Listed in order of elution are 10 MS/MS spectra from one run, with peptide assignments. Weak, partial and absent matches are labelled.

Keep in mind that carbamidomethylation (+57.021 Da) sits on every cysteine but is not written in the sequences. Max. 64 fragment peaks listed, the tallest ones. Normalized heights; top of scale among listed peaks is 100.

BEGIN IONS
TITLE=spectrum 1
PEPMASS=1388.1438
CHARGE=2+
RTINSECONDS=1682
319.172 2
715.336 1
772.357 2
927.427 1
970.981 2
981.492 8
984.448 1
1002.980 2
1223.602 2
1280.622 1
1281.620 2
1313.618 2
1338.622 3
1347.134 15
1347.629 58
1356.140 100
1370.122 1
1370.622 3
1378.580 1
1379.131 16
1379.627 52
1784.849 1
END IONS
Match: QGPSGASGERGPP(ox)GPM(ox)GPP(ox)GLAGPP(ox)GESGR - long shot; QGPSGASGERGP(ox)P(ox)GPMGPP(ox)GLAGPP(ox)GESGR - long shot; QGPSGASGERGPP(ox)GP(ox)MGPP(ox)GLAGPP(ox)GESGR - long shot
Ions assigned, assuming the first:
| m/z | ion |
|---|---|
| 319.172 | y3 |
| 715.336 | y7 |
| 772.357 | y8 |
| 927.427 | b10 |
| 970.981 | y21-CH4SO^2 |
| 984.448 | b11 |
| 1002.980 | y21^2 |
| 1223.602 | y13 |
| 1280.622 | y14 |
| 1281.620 | y14 M+1 |
| 1356.140 | precursor-CH4SO^2 |
| 1379.131 | precursor-H2O^2 |
| 1379.627 | precursor-NH3^2 |
| 1784.849 | y20-CH4SO |

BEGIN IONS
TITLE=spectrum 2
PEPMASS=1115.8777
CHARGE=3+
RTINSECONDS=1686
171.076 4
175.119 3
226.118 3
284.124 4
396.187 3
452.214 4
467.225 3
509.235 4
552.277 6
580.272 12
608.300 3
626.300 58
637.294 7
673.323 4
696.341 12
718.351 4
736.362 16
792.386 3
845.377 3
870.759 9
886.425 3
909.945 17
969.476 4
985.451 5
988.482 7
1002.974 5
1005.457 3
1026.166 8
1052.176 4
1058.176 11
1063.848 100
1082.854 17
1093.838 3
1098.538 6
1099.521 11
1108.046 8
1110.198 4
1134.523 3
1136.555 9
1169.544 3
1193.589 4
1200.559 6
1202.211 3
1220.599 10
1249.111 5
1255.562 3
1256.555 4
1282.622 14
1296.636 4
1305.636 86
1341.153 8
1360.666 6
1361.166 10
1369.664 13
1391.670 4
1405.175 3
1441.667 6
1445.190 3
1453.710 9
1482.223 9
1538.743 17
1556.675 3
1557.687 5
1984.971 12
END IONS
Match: VGP(ox)P(ox)GPAGAP(ox)GPAGPLGEP(ox)GKEGPP(ox)GLRGDP(ox)GSHGR - long shot
Ions assigned:
| m/z | ion |
|---|---|
| 171.076 | int(GP(ox)) |
| 175.119 | y1 |
| 226.118 | int(GPA) |
| 284.124 | int(GP(ox)P(ox)) |
| 396.187 | int(P(ox)GPAG) |
| 452.214 | int(P(ox)P(ox)GPA) |
| 467.225 | int(P(ox)GPAGA) |
| 509.235 | int(P(ox)P(ox)GPAG) |
| 608.300 | b7 |
| 626.300 | y6 |
| 696.341 | y14^2 |
| 718.351 | b9-H2O |
| 736.362 | b9 |
| 909.945 | y18^2 |
| 1002.974 | y20^2 |
| 1026.166 | y33^3 |
| 1063.848 | y34^3 |
| 1082.854 | y35^3 |
| 1108.046 | y22^2 |
| 1110.198 | precursor-NH3^3 |
| 1136.555 | y23^2 |
| 1220.599 | y25^2 |
| 1249.111 | y26^2 |
| 1296.636 | y27-H2O^2 |
| 1305.636 | y27^2 |
| 1341.153 | y28^2 |
| 1360.666 | b30^2 |
| 1361.166 | b30^2 M+1 |
| 1369.664 | y29^2 |
| 1391.670 | y14 |
| 1405.175 | y30^2 |
| 1445.190 | y31-NH3^2 |
| 1453.710 | y31^2 |
| 1482.223 | y32^2 |
| 1538.743 | y33^2 |

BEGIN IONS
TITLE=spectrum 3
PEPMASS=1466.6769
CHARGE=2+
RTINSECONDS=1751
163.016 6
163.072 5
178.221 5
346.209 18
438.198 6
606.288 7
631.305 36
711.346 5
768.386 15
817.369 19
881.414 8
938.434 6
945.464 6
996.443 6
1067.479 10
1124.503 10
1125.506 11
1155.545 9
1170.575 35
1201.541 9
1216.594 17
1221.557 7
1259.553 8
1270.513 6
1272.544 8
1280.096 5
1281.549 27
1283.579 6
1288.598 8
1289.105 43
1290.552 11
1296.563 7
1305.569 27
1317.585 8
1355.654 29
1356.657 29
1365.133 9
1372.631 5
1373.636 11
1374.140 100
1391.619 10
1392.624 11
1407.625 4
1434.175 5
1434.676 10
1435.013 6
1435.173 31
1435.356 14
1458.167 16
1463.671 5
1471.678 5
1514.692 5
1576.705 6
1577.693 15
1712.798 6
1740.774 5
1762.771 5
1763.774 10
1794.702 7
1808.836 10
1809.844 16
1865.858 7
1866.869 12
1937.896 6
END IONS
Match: GEP(ox)GPP(ox)GPAGFAGPP(ox)GADGQPGAKGEP(ox)GDAGAK - long shot; GEPGPP(ox)GP(ox)AGFAGPP(ox)GADGQPGAKGEP(ox)GDAGAK - long shot
Ions assigned, assuming the first:
| m/z | ion |
|---|---|
| 346.209 | y4 |
| 438.198 | int(P(ox)GPP(ox)G) |
| 631.305 | y7 |
| 817.369 | y9 |
| 945.464 | y10 |
| 996.443 | b11 |
| 1067.479 | b12 |
| 1124.503 | b13 |
| 1125.506 | b13 M+1 |
| 1170.575 | y13 |
| 1221.557 | b14 |
| 1280.096 | y29-NH3^2 |
| 1288.598 | y29^2 |
| 1355.654 | y15 |
| 1356.657 | y15 M+1 |
| 1365.133 | y31-NH3^2 |
| 1373.636 | y31^2 |
| 1391.619 | b16 |
| 1392.624 | b16 M+1 |
| 1458.167 | precursor-NH3^2 |
| 1577.693 | b18 |
| 1762.771 | b20 |
| 1763.774 | b20 M+1 |
| 1808.836 | y20 |
| 1809.844 | y20 M+1 |
| 1865.858 | y21 |
| 1866.869 | y21 M+1 |

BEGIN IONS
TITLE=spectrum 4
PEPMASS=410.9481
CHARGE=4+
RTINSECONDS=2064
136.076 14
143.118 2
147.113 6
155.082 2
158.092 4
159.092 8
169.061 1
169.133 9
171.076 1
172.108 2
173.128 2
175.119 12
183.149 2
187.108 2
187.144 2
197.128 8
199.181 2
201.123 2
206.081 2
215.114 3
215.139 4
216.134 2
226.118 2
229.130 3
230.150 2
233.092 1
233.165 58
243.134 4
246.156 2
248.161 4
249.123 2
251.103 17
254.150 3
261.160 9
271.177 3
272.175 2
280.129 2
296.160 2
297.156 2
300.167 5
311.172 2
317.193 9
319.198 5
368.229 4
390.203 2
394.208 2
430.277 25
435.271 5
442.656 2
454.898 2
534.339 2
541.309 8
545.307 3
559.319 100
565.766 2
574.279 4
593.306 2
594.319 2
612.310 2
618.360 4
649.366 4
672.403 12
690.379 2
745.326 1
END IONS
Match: DYSKDYNHWLATK - very likely
Elemental formula: C75H105N19O23; Organism: Homo sapiens
Ions assigned:
| m/z | ion |
|---|---|
| 136.076 | imm Y |
| 147.113 | y1 |
| 159.092 | imm W |
| 230.150 | y2-H2O |
| 248.161 | y2 |
| 251.103 | a2 |
| 319.198 | y3 |
| 454.898 | y11^3 |
| 565.766 | y9-NH3^2 |
| 574.279 | y9^2 |
| 618.360 | y5 |

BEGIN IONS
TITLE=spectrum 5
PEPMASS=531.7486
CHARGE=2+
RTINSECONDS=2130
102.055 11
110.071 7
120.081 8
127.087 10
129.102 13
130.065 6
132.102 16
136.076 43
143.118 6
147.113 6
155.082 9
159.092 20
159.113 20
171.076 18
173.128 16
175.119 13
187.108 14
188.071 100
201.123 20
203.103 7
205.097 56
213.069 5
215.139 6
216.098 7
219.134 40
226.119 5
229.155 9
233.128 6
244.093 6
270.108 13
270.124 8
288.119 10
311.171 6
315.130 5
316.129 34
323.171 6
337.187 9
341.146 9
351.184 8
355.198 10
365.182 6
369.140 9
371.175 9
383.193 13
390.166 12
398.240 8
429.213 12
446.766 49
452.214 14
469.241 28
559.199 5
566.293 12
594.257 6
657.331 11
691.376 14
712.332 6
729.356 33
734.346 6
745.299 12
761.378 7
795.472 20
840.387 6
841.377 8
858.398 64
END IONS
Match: KPDQPYEW - very likely
Elemental formula: C50H67N11O15; Organism: Homo sapiens
Ions assigned:
| m/z | ion |
|---|---|
| 102.055 | imm E |
| 136.076 | imm Y |
| 159.092 | imm W |
| 205.097 | y1 |
| 226.119 | b4-H2O^2 |
| 316.129 | y2-H2O |
| 323.171 | b3-H2O |
| 341.146 | int(PDQ) |
| 365.182 | b6^2 |
| 390.166 | int(PYE) |
| 452.214 | b4-NH3 |
| 469.241 | b4 |
| 566.293 | b5 |
| 594.257 | y4 |
| 712.332 | b6-NH3 |
| 729.356 | b6 |
| 840.387 | b7-H2O |
| 841.377 | b7-NH3 |
| 858.398 | b7 |

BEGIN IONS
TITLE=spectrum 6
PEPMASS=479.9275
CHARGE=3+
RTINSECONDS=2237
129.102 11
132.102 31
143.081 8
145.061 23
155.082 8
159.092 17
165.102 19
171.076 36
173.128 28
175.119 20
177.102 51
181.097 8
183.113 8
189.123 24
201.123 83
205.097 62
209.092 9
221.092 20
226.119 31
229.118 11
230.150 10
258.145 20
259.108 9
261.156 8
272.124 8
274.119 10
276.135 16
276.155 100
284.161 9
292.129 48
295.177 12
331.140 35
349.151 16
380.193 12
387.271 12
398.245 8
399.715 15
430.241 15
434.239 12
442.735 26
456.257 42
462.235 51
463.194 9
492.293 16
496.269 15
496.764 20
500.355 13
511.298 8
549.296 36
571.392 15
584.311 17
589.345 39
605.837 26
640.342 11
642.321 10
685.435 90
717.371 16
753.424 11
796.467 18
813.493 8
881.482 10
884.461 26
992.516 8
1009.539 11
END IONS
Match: DLTVQQIEHLNK - very likely; EPLWIRPDAPSR isolated at M+1 - long shot
Elemental formula: C62H104N18O21; Organism: Homo sapiens
Ions assigned, assuming the first:
| m/z | ion |
|---|---|
| 129.102 | y1-H2O |
| 201.123 | a2 |
| 229.118 | b2 |
| 261.156 | y2 |
| 496.269 | y8-H2O^2 |
| 496.764 | y8-NH3^2 |
| 511.298 | y4 |
| 640.342 | y5 |
| 753.424 | y6 |
| 881.482 | y7 |
| 992.516 | y8-NH3 |
| 1009.539 | y8 |

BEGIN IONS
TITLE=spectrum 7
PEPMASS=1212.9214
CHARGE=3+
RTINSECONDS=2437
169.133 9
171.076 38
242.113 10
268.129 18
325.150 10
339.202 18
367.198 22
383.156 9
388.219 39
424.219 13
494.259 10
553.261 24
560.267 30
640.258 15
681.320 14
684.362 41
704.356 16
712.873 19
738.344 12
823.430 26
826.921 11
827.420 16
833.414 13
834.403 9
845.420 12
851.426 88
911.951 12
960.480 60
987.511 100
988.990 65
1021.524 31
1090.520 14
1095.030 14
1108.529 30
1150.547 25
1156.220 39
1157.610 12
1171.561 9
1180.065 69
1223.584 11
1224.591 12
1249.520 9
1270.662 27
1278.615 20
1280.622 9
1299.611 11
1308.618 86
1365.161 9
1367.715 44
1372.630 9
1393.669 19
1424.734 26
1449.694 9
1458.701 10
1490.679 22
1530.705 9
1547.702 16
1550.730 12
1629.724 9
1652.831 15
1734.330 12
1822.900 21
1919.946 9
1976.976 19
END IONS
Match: no reliable match

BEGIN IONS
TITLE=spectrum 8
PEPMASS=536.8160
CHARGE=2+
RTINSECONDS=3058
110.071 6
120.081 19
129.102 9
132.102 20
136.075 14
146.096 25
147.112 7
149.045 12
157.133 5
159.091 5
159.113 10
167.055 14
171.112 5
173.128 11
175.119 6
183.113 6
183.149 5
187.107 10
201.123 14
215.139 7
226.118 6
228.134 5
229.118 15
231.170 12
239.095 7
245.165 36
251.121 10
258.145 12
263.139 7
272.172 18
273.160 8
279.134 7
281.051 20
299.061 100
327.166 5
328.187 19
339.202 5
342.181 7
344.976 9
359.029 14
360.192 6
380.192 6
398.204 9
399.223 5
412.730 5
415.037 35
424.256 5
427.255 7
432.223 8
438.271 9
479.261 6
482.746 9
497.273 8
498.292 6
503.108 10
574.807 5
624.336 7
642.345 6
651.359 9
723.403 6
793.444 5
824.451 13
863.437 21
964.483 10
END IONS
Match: LDVVAGSVTVL - near certain
Elemental formula: C48H85N11O16; Organism: Homo sapiens
Ions assigned:
| m/z | ion |
|---|---|
| 132.102 | y1 |
| 201.123 | a2 |
| 229.118 | b2 |
| 231.170 | y2 |
| 328.187 | b3 |
| 427.255 | b4 |
| 498.292 | b5 |
| 624.336 | b7-H2O |
| 642.345 | b7 |
| 723.403 | b8-H2O |
| 824.451 | b9-H2O |

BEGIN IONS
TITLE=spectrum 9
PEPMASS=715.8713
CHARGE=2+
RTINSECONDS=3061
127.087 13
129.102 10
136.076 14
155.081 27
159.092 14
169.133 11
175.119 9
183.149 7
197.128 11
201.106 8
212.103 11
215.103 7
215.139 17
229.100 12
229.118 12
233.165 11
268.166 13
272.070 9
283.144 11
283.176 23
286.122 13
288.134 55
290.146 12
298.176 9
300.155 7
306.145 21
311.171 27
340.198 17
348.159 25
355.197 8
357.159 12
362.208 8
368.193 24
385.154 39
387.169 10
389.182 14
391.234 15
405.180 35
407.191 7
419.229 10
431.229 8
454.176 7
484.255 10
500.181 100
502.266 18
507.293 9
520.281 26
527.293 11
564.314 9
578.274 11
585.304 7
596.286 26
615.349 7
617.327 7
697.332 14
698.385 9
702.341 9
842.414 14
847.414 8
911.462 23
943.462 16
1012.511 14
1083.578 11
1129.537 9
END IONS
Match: ASFITPVPGGVGPMT - very likely
Elemental formula: C65H103N15O19S; Organism: Homo sapiens
Ions assigned:
| m/z | ion |
|---|---|
| 212.103 | int(PGG) |
| 286.122 | int(GPM) |
| 288.134 | b3-H2O |
| 298.176 | int(TPV) |
| 306.145 | b3 |
| 311.171 | int(VPGG) |
| 348.159 | y3 |
| 362.208 | int(FIT) |
| 368.193 | int(PGGVG) |
| 387.169 | y4-H2O |
| 391.234 | a4 |
| 405.180 | y4 |
| 419.229 | b4 |
| 502.266 | b5-H2O |
| 507.293 | int(PVPGGV) |
| 520.281 | b5 |
| 617.327 | b6 |
| 697.332 | y8-H2O |
| 698.385 | b7-H2O |
| 911.462 | y10 |
| 1012.511 | y11 |
| 1083.578 | b12 |

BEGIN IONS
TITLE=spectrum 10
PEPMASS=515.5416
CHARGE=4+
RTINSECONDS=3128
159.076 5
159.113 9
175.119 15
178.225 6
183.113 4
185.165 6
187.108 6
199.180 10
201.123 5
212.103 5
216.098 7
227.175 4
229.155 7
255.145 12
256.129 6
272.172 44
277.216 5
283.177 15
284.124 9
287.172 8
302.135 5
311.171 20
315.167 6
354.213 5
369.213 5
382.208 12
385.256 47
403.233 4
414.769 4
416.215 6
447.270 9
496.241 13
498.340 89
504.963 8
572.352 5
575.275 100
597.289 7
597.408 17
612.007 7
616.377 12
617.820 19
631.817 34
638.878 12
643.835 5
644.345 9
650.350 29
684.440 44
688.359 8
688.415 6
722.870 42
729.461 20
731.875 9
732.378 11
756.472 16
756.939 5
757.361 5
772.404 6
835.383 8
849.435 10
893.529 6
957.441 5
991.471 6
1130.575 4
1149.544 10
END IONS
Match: SAGVFHLHQGDILSVIIPR - near certain
Elemental formula: C94H151N27O25
Ions assigned:
| m/z | ion |
|---|---|
| 159.076 | b2 |
| 159.113 | int(SV-CO) |
| 175.119 | y1 |
| 183.113 | int(LS-H2O) |
| 187.108 | int(SV) |
| 199.180 | int(IL-CO) |
| 201.123 | int(LS) |
| 216.098 | b3 |
| 227.175 | int(IL) |
| 255.145 | y2-NH3 |
| 272.172 | y2 |
| 287.172 | a4 |
| 315.167 | b4 |
| 385.256 | y3 |
| 416.215 | b8-H2O^2 |
| 498.340 | y4 |
| 575.275 | b11^2 |
| 597.408 | y5 |
| 631.817 | b12^2 |
| 684.440 | y6 |
| 688.359 | b13^2 |
| 722.870 | b14-H2O^2 |
| 731.875 | b14^2 |
| 732.378 | b14^2 M+1 |
| 772.404 | b15-H2O^2 |
| 849.435 | b8 |
| 1149.544 | b11 |

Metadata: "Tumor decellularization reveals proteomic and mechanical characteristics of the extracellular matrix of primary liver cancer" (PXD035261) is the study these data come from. This sample is of Homo sapiens origin. The study characterizes the extracellular matrix of primary liver cancers (hepatocellular carcinoma and cholangiocarcinoma) by decellularizing tumor and adjacent liver tissue and profiling the matrix proteome, alongside mechanical testing. Tumor and adjacent non-tumor matrix scaffolds from patients were analyzed by label-free proteomics, some with repeat injections. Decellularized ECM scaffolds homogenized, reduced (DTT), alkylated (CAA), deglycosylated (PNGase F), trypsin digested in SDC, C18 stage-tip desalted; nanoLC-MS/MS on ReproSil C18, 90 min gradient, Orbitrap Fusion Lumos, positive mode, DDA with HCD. Cleavage enzyme: trypsin. Acquisition: HCD on Orbitrap Fusion Lumos.